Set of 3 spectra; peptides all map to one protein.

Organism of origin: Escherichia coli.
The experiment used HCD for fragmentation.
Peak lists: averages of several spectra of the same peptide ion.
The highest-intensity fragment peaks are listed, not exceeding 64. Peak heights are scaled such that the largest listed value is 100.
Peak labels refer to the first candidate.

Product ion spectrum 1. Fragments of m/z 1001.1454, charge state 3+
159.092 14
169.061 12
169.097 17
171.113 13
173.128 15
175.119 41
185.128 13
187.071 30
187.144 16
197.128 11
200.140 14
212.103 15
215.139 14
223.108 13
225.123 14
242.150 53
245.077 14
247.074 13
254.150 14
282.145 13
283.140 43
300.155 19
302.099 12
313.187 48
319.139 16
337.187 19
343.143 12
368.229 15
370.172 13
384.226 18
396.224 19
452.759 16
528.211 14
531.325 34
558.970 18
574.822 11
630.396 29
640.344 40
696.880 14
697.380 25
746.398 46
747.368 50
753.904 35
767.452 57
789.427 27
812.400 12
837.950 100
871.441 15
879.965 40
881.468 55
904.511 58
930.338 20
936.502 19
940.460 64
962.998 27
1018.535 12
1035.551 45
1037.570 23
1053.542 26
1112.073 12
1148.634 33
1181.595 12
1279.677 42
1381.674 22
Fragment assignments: 837.950 (y15²⁺), 904.511 (y8), 767.452 (y7), 881.468 (y16²⁺), 1035.551 (y9), 283.140 (int(PAN)), 1279.677 (y11), 175.119 (y1), 640.344 (y11²⁺), 753.904 (y13²⁺), 531.325 (y5), 1148.634 (y10), 187.071 (b2), 630.396 (y6), 789.427 (y14²⁺), 962.998 (y17²⁺), 300.155 (b3), 396.224 (int(PANI)), 384.226 (y7²⁺), 169.097 (int(PA)), 452.759 (y8²⁺), 696.880 (y12²⁺), 245.077 (int(DE)), 171.113 (int(GI)), 370.172 (int(SPAN)), 185.128 (int(AL)), 282.145 (b3-H2O), 302.099 (int(DEG)), 169.061 (b2-H2O), 574.822 (y10²⁺)
Likeliest peptide: EGIM(ox)DEGESLYSPANIMLMHHVTAALR
Conf.: confident, 99%

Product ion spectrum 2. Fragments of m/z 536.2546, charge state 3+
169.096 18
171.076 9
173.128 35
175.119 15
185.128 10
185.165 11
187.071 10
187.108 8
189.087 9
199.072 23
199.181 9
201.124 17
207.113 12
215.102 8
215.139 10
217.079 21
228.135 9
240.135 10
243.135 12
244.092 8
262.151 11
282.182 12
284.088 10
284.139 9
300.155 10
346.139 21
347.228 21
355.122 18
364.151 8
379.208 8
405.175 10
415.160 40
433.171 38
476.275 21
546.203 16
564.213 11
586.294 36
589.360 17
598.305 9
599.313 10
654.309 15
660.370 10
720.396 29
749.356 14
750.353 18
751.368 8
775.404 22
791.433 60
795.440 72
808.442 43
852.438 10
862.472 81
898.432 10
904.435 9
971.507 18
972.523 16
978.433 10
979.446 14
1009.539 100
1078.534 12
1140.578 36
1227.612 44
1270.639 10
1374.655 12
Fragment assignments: 1009.539 (y9), 862.472 (y8), 791.433 (y7), 433.171 (b4-H2O), 720.396 (y6), 199.072 (b2-H2O), 347.228 (y3), 217.079 (b2), 346.139 (b3-H2O), 476.275 (y4), 589.360 (y5), 189.087 (a2), 364.151 (b3)
Likeliest peptide: ESFSM(ox)FAAMLESLK
Conf.: confident, 99%

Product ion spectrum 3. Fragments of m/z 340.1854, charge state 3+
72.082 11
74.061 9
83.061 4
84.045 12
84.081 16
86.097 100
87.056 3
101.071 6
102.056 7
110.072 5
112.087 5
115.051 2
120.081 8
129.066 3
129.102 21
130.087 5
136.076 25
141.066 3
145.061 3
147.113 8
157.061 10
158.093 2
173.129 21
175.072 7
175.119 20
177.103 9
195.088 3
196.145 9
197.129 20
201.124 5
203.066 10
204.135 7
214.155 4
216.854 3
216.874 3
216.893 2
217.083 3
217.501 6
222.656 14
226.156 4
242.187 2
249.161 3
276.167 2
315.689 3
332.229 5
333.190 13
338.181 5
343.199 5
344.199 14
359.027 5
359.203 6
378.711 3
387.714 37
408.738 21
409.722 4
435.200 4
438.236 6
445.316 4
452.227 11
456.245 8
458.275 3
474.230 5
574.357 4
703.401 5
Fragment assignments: 86.097 (L/I immonium), 173.129 (a2), 129.102 (y1-H2O), 84.081 (K-NH3 immonium), 84.045 (E-H2O immonium), 74.061 (y1²⁺), 147.113 (y1), 204.135 (y2), 102.056 (E immonium), 332.229 (y3), 343.199 (y6-H2O²⁺), 201.124 (b2), 130.087 (y1-NH3), 703.401 (y6), 574.357 (y5), 409.722 (y7²⁺), 445.316 (y4)
Likeliest peptide: LSDEELKGK
Conf.: confident, 99%

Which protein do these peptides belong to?
Protein translocase subunit SecA (secA, P10408).

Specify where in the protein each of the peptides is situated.
LSDEELKGK (38-46), EGIMDEGESLYSPANIMLMHHVTAALR (289-315), ESFSMFAAMLESLK (806-819).

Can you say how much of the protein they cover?
50 of the 901 residues, or 6%.